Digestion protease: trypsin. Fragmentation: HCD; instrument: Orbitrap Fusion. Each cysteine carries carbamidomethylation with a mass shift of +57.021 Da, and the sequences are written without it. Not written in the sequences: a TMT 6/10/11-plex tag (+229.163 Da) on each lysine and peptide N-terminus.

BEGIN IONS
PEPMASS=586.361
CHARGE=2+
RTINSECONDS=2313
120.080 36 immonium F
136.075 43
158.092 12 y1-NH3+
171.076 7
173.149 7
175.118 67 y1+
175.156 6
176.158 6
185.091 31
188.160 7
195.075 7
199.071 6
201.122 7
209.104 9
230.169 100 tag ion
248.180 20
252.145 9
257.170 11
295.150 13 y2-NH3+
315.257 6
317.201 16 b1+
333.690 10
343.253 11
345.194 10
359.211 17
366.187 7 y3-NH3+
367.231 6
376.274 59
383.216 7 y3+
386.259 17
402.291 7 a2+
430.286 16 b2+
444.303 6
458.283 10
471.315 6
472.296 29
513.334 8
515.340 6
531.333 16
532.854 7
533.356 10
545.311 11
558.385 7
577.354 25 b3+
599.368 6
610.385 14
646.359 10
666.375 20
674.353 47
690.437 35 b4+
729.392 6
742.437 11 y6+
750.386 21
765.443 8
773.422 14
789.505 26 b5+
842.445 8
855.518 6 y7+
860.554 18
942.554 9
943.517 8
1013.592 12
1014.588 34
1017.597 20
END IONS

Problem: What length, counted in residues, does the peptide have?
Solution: 8 residues long.

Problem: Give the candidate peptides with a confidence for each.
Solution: {"SIFLVAHR": 0.99}

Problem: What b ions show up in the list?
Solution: b1, b2, b3, b4 and b5.

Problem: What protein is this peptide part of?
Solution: Signal peptidase complex subunit 2 (SPCS2, Q15005), residues 138 to 145.

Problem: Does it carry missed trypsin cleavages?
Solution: No, none.